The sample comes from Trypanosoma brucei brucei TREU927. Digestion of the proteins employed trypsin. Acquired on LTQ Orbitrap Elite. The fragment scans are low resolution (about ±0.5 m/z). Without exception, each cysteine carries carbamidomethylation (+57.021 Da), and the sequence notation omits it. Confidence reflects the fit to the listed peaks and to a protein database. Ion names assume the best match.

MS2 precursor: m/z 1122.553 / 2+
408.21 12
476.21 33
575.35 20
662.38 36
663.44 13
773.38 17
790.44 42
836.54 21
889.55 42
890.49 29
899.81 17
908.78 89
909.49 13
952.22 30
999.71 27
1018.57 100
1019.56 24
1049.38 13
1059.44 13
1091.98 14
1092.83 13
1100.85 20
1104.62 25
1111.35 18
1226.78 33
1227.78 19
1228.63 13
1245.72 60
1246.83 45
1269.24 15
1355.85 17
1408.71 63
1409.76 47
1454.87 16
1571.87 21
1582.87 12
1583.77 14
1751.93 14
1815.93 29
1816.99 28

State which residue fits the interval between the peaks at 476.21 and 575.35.
Observed 99.14, residue mass 99.07, matched to valine (V).

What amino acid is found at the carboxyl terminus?
Arginine (R)

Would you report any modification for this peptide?
None.

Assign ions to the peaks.
476.21 is y3 +WDR | 575.35 is y4 +V | 662.38 is y5 +S | 790.44 is y6 +Q | 889.55 is y7 +V | 1018.57 is y8 +E | 1245.72 is y10 +QV | 1408.71 is y11 +Y | 1571.87 is y12 +Y | 1815.93 is y14 +PF | 908.78 is y14^2 | 952.22 is y15^2 +S | 836.54 is b7 | 1226.78 is b10 +YQV | 1355.85 is b11 +E | 1454.87 is b12 +V | 1582.87 is b13 +Q | 773.38 is y6-NH3 | 1751.93 is b15-NH3 | 999.71 is y16-H2O^2 or b8 | 663.44 is y5 iso1 | 890.49 is y7 iso1 | 1019.56 is y8 iso1 | 1227.78 is b10 iso1 | 1246.83 is y10 iso1 | 1409.76 is y11 iso1 | 1583.77 is b13 iso1 | 1816.99 is y14 iso1

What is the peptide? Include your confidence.
LDISPFYYQVEVQSVWDR
Confidence: 0.99

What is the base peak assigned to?
The ion y8 gives the peak at m/z 1018.57; it corresponds to the last 8 residues (EVQSVWDR), charge 1+.

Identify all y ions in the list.
y3, y4, y5, y6, y7, y8, y10, y11, y12, y14 and y15.

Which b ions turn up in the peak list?
b7, b10, b11, b12 and b13.

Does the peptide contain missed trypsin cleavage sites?
None.